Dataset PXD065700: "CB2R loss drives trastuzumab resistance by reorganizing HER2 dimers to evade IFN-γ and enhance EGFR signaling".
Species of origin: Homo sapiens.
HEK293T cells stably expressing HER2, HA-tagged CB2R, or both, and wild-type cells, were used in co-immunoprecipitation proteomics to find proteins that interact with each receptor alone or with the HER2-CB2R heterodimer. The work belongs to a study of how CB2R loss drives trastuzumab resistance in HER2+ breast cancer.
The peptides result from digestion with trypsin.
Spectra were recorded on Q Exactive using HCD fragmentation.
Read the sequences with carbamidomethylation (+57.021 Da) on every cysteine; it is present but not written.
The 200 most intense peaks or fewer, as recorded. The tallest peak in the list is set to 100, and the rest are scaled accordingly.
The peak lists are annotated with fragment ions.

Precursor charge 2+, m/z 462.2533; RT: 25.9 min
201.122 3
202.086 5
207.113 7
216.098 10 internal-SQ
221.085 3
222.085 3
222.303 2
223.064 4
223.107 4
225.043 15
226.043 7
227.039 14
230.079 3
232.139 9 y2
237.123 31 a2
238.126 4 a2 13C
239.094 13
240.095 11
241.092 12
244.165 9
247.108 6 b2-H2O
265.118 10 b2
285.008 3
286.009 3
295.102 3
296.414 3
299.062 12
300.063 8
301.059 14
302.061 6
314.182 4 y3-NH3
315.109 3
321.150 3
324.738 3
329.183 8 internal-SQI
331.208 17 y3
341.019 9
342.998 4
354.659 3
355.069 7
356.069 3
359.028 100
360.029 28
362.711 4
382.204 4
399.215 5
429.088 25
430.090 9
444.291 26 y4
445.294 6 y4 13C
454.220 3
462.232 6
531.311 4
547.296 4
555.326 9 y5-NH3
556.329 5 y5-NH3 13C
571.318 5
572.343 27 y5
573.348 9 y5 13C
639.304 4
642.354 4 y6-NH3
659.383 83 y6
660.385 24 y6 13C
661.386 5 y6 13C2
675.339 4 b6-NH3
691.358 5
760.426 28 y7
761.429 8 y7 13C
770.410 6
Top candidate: YTSQIVGR (0.99)
Mods: none
Formula: C40H66N12O13
Calculated mass: 922.4872 Da
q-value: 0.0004
Protein: COP9 signalosome complex subunit 3 (COPS3, Q9UNS2)
Protein positions: 244-251
Species: Homo sapiens
Order not fixed by the main ion series: G7-R8